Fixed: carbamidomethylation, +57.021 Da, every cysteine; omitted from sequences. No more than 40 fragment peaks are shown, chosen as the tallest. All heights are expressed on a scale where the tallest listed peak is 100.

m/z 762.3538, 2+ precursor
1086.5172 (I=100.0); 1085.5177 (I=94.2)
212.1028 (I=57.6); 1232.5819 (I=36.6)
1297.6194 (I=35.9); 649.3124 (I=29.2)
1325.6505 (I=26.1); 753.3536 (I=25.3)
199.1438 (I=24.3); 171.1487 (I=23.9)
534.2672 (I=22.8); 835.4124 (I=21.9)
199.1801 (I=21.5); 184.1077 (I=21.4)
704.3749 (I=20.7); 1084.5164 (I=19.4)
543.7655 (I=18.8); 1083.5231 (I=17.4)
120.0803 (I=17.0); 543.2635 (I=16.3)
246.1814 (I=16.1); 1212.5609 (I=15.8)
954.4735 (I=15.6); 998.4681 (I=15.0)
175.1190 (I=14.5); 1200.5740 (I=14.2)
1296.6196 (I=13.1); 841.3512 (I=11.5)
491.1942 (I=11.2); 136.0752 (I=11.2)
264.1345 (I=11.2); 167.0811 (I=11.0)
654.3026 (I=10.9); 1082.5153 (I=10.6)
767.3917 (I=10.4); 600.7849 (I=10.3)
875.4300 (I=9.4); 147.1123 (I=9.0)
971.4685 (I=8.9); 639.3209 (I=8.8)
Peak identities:
m/z 120.08: imm. F
m/z 136.08: imm. Y
m/z 175.12: y1
m/z 264.13: a2
m/z 534.27: y4
m/z 543.26: y9++
m/z 543.77: y9++ iso1
m/z 704.37: y6
m/z 753.35: precursor-H2O++
m/z 835.41: y7
m/z 998.47: y8
m/z 1085.52: y9
m/z 1086.52: y9 iso1
m/z 1232.58: y10
Possible identities:
#1 QYFSYMGLPFDR (99%)
Modifications: none | Formula: C72H98N16O19S | Precursor error: +1.0 ppm | Cleavages seen: 7 of 11 | Measured neutral mass: 1522.693 Da | Stretches of unproven order: Q1-Y2, G7-L8, P9-D11

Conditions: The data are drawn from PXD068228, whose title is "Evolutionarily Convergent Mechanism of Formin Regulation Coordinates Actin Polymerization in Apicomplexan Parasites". Species: Toxoplasma gondii ME49. The sample: strain: ME49; extract: in-gel tryptic digest. The sample was digested using trypsin. The mass spectrometer used for acquisition was Orbitrap Eclipse.